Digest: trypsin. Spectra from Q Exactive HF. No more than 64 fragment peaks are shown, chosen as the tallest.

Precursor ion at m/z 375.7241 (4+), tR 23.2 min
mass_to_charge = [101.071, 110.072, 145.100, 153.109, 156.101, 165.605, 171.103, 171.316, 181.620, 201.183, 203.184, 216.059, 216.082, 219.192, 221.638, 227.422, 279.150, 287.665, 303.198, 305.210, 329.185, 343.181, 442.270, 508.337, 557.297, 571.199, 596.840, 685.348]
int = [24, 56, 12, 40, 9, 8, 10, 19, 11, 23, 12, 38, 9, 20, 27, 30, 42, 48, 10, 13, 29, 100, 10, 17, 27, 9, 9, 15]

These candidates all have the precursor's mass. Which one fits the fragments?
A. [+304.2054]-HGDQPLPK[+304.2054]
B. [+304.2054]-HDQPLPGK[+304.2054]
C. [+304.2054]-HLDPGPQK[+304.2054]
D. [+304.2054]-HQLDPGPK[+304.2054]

Option B: [+304.2054]-HDQPLPGK[+304.2054]. Matched fragment ions of the b and y series: 2 for A, 8 for B, 2 for C and 3 for D.

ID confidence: 0.95
Labelled peaks: 508.337: y2+, 303.198: y3++, 442.270: b1+, 221.638: b1++, 557.297: b2+, 279.150: b2++, 685.348: b3+, 343.181: b3++, 101.071: imm. Q, 110.072: imm. H, 305.210: intact tag